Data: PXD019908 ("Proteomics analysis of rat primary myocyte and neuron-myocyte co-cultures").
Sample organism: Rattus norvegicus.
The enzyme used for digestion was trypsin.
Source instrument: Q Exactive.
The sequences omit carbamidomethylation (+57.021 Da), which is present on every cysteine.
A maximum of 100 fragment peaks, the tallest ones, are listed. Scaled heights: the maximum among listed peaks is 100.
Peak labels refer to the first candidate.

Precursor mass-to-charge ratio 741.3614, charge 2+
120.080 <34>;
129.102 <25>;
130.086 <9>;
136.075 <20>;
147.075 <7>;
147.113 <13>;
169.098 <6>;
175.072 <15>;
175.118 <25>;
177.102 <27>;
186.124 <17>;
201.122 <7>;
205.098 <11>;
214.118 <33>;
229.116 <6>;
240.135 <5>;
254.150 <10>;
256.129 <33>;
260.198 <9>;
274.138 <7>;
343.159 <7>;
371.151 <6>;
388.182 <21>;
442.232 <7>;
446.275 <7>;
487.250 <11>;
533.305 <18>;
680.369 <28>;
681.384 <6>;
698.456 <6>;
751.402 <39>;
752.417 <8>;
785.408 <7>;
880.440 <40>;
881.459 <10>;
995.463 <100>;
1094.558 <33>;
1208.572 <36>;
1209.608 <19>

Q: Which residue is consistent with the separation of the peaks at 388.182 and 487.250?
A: Gap of 99.068 observed, consistent with residue mass 99.068 for valine (V).

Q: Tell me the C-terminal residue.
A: R, that is, arginine.

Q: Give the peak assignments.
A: y1 +R (175.118) | y4 +SLA (446.275) | y5 +S (533.305) | y6 +F (680.369) | y7 +A (751.402) | y8 +E (880.440) | y9 +D (995.463) | y10 +V (1094.558) | y11 +N (1208.572) | b2 +SS (175.072) | b3 +V (274.138) | b4 +N (388.182) | b5 +V (487.250) | b3-H2O (256.129) | b4-NH3 (371.151) | a2 (147.075) | internal VN-CO (186.124) | internal SL (201.122) | internal VN (214.118) | imm F (120.080)

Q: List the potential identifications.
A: SSVNVDEAFSSLAR (confidence 0.99)

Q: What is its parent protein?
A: Ras-related protein Rab-13 (Rab13, P35286), residues 154 to 167.

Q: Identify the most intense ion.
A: m/z 995.463 = y9; the last 9 residues (DEAFSSLAR), charge 1+.

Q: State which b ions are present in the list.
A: b2, b3, b4 and b5.

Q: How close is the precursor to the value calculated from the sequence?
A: That is an error of -5.1 ppm, since the calculated m/z is 741.3652.